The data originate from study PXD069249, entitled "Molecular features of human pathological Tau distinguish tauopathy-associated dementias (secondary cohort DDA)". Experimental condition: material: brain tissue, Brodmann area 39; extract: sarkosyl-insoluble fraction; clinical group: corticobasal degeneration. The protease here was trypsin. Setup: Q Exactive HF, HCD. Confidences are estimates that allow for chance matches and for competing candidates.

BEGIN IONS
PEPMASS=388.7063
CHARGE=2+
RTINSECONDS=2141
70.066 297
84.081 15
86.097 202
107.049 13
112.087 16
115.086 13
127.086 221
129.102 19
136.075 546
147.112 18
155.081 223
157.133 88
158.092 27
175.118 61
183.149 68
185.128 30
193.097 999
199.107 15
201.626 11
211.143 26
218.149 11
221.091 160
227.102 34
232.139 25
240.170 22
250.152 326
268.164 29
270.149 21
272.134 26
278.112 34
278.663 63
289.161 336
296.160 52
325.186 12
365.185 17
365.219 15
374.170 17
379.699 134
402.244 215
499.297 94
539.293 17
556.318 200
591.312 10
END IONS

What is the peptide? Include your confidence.
GYGPLGGR
Confidence in the match: 99%
Other contenders: nothing close

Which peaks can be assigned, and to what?
175.118 is y1; 232.139 is y2; 289.161 is y3; 402.244 is y4; 201.626 is y4^2; 499.297 is y5; 250.152 is y5^2; 556.318 is y6; 278.663 is y6^2; 221.091 is b2; 278.112 is b3; 158.092 is y1-17; 272.134 is y3-17; 539.293 is y6-17; 270.149 is y6-17^2; 193.097 is a2; 379.699 is parent-18^2; 127.086 is int(GP-28); 155.081 is int(GP); 183.149 is int(PL-28); 211.143 is int(PL); 268.164 is int(GPL); 325.186 is int(GPLG); 70.066 is P immonium; 86.097 is L/I immonium; 112.087 is R-17 immonium; 136.075 is Y immonium

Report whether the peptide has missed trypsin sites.
Missed cleavages: none.

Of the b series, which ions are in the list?
b2 and b3.